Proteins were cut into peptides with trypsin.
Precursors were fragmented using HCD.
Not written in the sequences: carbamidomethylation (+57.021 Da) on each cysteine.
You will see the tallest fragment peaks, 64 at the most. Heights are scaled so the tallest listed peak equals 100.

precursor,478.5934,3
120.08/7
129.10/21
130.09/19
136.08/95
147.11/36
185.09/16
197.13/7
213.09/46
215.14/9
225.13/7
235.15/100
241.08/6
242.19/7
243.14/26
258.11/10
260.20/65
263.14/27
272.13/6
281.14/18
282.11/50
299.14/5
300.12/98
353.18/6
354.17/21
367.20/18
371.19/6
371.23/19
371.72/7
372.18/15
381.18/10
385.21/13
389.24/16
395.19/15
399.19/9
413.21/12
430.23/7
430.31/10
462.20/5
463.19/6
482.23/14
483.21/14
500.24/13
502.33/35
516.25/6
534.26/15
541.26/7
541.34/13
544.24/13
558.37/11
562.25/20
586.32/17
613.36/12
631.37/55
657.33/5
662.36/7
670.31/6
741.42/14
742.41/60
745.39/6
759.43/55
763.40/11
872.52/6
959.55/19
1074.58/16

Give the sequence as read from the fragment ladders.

The precursor is at m/z 478.5934, its charge is 3+, and its neutral mass is 1432.758 Da.

Here is the y series, read from the C-terminus and starting from water plus a proton (19.018):
y1 147.11: +128.09 = K
y2 260.20: +113.09 = L/I
y3 389.24: +129.04 = E
y4 502.33: +113.09 = L/I
y5 631.37: +129.04 = E
y6 759.43: +128.06 = Q
y7 872.52: +113.09 = L/I
y8 959.55: +87.03 = S
y9 1074.58: +115.03 = D
End of the y ladder to MH+: 359.19 = a gap, left open

With a proton (1.007) as the starting point, the b ladder from the N-terminus reads:
b2 263.14: +262.13 = a gap, perhaps V + Y
b 562.25: +299.11 = a gap, left open

The complement of y 1074.58 lies 97.05 from b 263.14: P

What the steps support is <gap 262.13>PDSLQELELK; they leave the rest open. L is written for L/I.

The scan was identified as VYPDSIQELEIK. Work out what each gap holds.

262.13: VY, 262.132 by calculation
The whole peptide comes to 1432.745 Da, against 1432.758 measured.

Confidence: 99%
Annotation:
147.11	y1 +K
260.20	y2 +I
389.24	y3 +E
502.33	y4 +L
631.37	y5 +E
759.43	y6 +Q
872.52	y7 +I
959.55	y8 +S
1074.58	y9 +D
586.32	y10²⁺ +P
263.14	b2 +VY
562.25	b5 +PDS
129.10	y1-H2O
130.09	y1-NH3
242.19	y2-H2O
371.23	y3-H2O
613.36	y5-H2O
741.42	y6-H2O
742.41	y6-NH3
544.24	b5-H2O
657.33	b6-H2O
235.15	a2
534.26	a5
185.09	int(PD-CO)
213.09	int(PD)
215.14	int(EL-CO)
225.13	int(EL-H2O)
243.14	int(EL)
258.11	int(QE)
282.11	int(PDS-H2O)
300.12	int(PDS)
353.18	int(IQE-H2O)
354.17	int(ELE-H2O)
371.19	int(IQE)
372.18	int(ELE)
413.21	int(PDSI)
463.19	int(YPDS)
500.24	int(QELE)
541.26	int(PDSIQ)
670.31	int(PDSIQE)
136.08	imm Y